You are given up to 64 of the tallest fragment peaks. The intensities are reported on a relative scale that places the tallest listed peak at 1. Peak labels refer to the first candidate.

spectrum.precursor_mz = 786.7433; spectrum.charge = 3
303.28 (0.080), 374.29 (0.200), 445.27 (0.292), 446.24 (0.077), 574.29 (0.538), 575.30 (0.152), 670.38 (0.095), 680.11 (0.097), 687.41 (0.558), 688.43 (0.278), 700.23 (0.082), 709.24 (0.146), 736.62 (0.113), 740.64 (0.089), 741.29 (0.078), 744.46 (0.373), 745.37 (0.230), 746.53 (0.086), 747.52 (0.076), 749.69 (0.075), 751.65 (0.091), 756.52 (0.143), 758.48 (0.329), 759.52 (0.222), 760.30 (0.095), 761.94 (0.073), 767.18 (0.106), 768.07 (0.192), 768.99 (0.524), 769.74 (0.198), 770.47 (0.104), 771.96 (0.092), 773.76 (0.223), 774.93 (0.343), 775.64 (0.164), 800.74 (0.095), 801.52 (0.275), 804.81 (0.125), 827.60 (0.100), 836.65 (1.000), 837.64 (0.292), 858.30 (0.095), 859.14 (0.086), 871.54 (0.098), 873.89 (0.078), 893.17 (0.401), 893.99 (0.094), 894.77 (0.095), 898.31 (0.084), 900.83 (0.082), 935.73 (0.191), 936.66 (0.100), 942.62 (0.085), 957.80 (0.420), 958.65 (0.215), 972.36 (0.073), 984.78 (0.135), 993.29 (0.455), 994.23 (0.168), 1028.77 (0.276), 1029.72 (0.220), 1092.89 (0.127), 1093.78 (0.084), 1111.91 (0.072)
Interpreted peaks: 303.28 (y2+); 374.29 (y3+); 445.27 (y4+); 574.29 (y5+); 687.41 (y6+); 758.48 (y7+); 871.54 (y8+); 942.62 (y9+); 756.52 (b7+); 744.46 (b13++); 836.65 (b15++); 893.17 (b16++); 957.80 (b17++); 993.29 (b18++); 1028.77 (b19++); 1092.89 (b20++); 670.38 (y6-NH3+); 827.60 (b15-H2O++); 446.24 (y4+ isotope); 575.30 (y5+ isotope); 688.43 (y6+ isotope)
Proposed peptides:
- EAELEALLDRFEALALEAAQR - 0.99
Modifications: none
Theoretical neutral mass: 2357.2227 Da
Share of listed intensity explained: 50%
Cleavages seen: 10 of 20
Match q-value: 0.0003
Neutral mass: 2357.208 Da
Stretches of unproven order: E1-L7, L8-E12

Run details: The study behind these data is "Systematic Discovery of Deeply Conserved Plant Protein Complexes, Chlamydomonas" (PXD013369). The analysed material came from Chlamydomonas reinhardtii. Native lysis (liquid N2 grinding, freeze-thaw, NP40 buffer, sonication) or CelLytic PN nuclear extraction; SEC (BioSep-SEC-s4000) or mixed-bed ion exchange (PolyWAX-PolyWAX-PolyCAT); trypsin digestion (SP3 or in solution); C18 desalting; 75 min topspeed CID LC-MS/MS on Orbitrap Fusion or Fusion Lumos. Sample details: run type: fraction series; strain: UTEX 2337 (cell wall-less); material: whole cells; extract: nuclear extract (CelLytic PN kit); method: size exclusion fractionation (BioSep-SEC-s4000), Orbitrap Fusion; fraction: 34. Digestion protease: trypsin. Fragments were measured at unit resolution, so match them within 0.5 m/z.